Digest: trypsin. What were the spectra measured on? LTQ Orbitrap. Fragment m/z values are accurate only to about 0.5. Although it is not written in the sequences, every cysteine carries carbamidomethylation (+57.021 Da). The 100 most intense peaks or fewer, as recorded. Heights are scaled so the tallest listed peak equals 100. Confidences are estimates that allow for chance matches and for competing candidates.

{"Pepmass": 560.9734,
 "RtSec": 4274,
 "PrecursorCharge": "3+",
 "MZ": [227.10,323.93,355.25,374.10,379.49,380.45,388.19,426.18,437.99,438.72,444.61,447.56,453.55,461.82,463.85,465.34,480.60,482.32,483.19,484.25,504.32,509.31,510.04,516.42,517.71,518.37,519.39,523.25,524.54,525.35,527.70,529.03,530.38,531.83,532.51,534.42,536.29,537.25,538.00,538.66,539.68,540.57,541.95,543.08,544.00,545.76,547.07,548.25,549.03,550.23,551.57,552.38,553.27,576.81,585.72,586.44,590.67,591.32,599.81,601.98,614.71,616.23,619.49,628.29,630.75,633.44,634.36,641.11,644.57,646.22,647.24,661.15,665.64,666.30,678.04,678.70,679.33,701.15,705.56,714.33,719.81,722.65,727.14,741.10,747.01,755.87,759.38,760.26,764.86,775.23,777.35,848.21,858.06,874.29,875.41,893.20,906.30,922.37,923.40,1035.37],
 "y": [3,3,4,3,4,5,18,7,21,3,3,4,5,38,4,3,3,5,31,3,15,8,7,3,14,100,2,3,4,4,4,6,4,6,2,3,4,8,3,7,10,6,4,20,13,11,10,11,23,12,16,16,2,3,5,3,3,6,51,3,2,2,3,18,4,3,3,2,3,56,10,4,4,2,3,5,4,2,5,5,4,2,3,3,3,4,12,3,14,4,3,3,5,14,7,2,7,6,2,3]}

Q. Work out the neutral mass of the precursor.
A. 1679.898 Da, obtained as 3 × (m/z − 1.00728).

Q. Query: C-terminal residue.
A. That is lysine (K).

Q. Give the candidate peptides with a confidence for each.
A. LHGLPEQFLYGTATK[Label:13C(6)] (0.99)

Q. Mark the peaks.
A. 426.18: y4 | 483.19: y5 | 646.22: y6 | 759.38: y7 | 517.71: y9++ | 388.19: b7++ | 922.37: b8 | 461.82: b8++ | 599.81: b10++ | 764.86: b14++ | 509.31: b9-H2O++ or y9-NH3++ | 628.29: b11++ or y6-H2O | 484.25: y5 isotope | 760.26: y7 isotope | 923.40: b8 isotope

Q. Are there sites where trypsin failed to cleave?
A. No missed cleavages.